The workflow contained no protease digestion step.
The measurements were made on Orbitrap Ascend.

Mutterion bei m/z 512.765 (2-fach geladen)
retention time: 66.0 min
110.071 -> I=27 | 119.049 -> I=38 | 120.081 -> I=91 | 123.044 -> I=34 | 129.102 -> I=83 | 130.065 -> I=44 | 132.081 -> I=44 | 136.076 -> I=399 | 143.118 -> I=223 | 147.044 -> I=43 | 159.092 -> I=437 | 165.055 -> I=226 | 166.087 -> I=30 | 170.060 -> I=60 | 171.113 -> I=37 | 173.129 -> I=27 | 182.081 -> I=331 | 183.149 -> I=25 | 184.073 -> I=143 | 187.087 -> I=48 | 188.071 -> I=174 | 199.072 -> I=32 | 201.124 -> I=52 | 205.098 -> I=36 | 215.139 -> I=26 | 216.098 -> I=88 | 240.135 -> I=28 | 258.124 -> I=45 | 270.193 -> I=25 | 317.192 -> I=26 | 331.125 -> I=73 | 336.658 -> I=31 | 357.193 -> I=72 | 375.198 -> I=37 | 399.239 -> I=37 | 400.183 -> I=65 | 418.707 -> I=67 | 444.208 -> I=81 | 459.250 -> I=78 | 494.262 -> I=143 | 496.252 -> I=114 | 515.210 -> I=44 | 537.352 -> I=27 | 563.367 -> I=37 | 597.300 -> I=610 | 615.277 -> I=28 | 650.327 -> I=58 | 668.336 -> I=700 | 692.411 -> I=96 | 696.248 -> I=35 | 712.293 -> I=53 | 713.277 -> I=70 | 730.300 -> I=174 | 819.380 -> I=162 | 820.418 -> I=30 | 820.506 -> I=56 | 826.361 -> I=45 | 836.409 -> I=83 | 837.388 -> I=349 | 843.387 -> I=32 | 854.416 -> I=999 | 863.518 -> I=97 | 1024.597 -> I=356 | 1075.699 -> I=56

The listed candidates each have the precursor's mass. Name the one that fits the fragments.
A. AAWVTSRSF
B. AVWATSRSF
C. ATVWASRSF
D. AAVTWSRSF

Answer: B

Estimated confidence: firm, 99%
Fragment ions:
- 854.416: y7
- 668.336: y6
- 597.300: y5
- 159.092: imm(W)
- 837.388: y7-NH3
- 143.118: a2
- 496.252: y4
- 120.081: imm(F)
- 836.409: y7-H2O
- 357.193: b3
- 418.707: y7-H2O²⁺
- 650.327: y6-H2O
- 258.124: WA internal
- 171.113: b2
- 166.087: y1
Probably mixed in: NTDLGNDLY, 2+, precursor 512.73. Ions: y1 182.081, b2 216.098, b3 331.125, b4 444.208, b6 615.277, b7 730.300, b8 843.387